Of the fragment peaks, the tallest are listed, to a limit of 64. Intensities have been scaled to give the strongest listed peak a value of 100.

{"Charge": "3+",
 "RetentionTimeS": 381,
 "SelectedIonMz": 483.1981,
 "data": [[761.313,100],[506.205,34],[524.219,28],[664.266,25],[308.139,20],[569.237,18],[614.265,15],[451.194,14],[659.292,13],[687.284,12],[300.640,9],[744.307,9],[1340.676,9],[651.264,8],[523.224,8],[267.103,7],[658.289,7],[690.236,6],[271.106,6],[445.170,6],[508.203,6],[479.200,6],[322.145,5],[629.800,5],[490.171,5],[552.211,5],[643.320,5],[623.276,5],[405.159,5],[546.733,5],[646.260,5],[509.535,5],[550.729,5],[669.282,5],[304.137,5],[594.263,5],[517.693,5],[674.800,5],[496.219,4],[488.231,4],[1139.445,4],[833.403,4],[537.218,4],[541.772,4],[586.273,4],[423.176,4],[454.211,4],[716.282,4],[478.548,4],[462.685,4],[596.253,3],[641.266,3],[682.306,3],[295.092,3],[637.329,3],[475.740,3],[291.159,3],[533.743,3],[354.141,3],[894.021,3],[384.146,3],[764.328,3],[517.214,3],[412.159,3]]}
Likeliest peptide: NGHNTYPSHEYE (secure, 99%)
Modifications: none
Matched intensity: 50%
Bonds covered: 6 of 11
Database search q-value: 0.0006
From protein: Flavin reductase (NADPH) (BLVRB, A0A4X1SPS1)
Observed mass: 1446.572 Da
What each peak is: [(664.27, "y_5"), (761.31, "y_6"), (462.69, "y_7²⁺"), (1139.45, "y_9"), (423.18, "b_4"), (524.22, "b_5"), (687.28, "b_6"), (569.24, "b_10²⁺"), (405.16, "b_4-H2O"), (506.21, "b_5-H2O"), (669.28, "b_6-H2O"), (659.29, "a_6"), (354.14, "int. SHE"), (451.19, "int. PSHE")]

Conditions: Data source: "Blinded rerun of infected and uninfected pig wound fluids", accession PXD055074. The origin of the sample is Sus scrofa domesticus. Sample details: material: wound fluid from dressing; time: 24 hours post infection (day 1); extract: endogenous peptides (30 kDa filtrate). For digestion, trypsin was used. MS used: timsTOF HT.